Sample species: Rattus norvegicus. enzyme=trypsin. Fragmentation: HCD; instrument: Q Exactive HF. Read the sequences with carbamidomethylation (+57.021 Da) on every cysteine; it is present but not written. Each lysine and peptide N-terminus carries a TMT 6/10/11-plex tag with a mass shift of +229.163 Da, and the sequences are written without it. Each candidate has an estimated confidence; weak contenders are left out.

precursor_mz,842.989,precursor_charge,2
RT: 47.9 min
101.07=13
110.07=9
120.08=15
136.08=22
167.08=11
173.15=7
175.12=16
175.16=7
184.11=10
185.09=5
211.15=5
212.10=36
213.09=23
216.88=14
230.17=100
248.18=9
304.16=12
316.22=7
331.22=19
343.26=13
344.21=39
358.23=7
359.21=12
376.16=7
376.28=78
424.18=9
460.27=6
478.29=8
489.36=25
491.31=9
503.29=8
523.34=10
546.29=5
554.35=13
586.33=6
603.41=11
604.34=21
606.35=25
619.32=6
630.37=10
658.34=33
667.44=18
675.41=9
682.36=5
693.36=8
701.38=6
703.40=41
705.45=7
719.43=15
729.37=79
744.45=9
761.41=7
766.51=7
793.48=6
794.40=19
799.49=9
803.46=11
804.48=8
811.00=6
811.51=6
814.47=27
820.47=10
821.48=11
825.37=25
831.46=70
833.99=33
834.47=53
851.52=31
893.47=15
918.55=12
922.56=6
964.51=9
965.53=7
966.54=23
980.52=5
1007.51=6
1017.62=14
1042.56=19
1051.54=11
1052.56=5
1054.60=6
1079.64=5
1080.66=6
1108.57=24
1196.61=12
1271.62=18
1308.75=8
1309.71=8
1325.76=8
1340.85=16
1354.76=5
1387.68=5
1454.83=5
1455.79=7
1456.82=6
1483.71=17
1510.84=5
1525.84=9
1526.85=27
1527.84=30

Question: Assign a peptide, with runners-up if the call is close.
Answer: {"TFQIN[+0.9840]TFNLK": 0.99}

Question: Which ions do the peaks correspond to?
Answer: imm(Q) 101.07, imm(F) 120.08, intact tag 230.17, b1 331.22, y1 376.28, b2 478.29, y2 489.36, y3 603.41, y8++ 604.34, b3 606.35, b4 719.43, p-H2O++ 833.99, y5 851.52, y6 966.54, y7 1079.64, b8 1196.61, b9 1309.71, y9 1354.76

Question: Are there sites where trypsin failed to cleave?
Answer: No missed cleavages.